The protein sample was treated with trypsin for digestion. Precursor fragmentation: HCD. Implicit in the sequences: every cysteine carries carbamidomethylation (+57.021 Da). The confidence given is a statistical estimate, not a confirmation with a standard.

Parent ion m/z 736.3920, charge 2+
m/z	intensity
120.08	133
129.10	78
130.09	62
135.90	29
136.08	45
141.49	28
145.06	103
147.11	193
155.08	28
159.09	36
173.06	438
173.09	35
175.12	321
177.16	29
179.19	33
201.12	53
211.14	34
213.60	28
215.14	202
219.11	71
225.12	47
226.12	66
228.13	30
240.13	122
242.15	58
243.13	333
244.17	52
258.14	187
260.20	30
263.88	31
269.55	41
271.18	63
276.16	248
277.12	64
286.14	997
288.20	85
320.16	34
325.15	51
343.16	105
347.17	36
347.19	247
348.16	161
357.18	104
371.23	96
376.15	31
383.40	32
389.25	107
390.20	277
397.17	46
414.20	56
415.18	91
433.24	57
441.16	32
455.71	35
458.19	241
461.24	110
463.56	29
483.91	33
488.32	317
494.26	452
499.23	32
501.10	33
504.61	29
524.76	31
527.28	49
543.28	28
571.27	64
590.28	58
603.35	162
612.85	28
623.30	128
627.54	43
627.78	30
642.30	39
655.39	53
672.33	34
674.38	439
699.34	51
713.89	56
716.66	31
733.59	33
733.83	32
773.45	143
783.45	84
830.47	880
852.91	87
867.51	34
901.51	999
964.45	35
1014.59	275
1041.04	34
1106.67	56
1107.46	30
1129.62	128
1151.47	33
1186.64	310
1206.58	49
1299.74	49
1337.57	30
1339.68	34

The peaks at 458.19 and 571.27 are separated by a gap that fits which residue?
A difference of 113.08 is observed; it matches leucine or isoleucine (L/I), residue mass 113.08.

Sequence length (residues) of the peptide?
Residue count: 14.

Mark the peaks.
175.12: y1+
288.20: y2+
389.25: y3+
488.32: y4+
603.35: y5+
674.38: y6+
773.45: y7+
830.47: y8+
901.51: y9+
1014.59: y10+
1129.62: y11+
1186.64: y12+
1299.74: y13+
173.06: b1+
286.14: b2+
343.16: b3+
458.19: b4+
571.27: b5+
642.30: b6+
699.34: b7+
271.18: y2-NH3+
325.15: b3-H2O+
145.06: a1+
258.14: a2+
543.28: a5+
201.12: int. VT
215.14: int. TI
228.13: int. AGV
242.15: int. IAG
357.18: int. GDIA

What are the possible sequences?
(carb)-EIGDIAGVADVTIR (very strong)

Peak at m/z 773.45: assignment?
That peak, m/z 773.45, is y7+: the last 7 residues (VADVTIR), charge 1+.